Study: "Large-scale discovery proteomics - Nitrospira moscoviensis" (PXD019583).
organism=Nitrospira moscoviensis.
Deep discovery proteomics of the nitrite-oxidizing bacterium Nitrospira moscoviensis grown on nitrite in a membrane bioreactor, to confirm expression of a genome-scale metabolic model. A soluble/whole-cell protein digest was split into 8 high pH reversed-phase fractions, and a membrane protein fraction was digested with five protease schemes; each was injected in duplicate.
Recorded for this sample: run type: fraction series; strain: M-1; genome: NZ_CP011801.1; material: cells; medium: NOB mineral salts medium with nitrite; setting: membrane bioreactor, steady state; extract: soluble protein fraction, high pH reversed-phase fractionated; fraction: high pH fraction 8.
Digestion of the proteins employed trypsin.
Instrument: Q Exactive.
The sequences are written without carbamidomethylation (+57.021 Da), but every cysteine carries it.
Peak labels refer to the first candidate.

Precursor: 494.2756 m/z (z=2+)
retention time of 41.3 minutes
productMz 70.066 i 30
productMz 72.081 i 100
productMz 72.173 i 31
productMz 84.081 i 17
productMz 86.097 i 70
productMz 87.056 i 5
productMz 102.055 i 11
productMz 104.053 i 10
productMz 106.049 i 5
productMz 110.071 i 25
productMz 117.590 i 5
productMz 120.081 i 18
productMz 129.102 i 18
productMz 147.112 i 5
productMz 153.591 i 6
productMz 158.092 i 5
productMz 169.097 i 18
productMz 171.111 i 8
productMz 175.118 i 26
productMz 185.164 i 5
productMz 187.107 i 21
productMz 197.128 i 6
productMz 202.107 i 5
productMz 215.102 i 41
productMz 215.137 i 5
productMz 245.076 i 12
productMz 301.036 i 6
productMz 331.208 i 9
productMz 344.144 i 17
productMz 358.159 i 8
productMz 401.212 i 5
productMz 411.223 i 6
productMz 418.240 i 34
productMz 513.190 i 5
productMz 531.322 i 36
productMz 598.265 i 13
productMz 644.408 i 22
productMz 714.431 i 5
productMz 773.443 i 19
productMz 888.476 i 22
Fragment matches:
m/z 72.081: immonium V
m/z 86.097: immonium L/I
m/z 215.102: b2
m/z 531.322: y5
m/z 418.240: y4
m/z 175.118: y1
m/z 644.408: y6
m/z 888.476: y8
m/z 187.107: a2
m/z 773.443: y7
m/z 344.144: b3
m/z 245.076: internal DE
m/z 102.055: immonium E
m/z 331.208: y3
m/z 358.159: internal DEL
m/z 158.092: y1-NH3
m/z 401.212: y4-NH3
Sequences that fit:
#1 VDELLSGVR: 0.99
Modifications: none
Chemical formula: C42H74N12O15
Error: -3.0 ppm
Explained intensity: 64%
Cleavages seen: 7 of 8
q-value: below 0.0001
Protein match: Cation efflux system protein CzcA (czcA, A0A0K2GDU9)
Protein positions: 670-678
Taxon: Nitrospira moscoviensis
Residues whose order the peaks leave open: G7-V8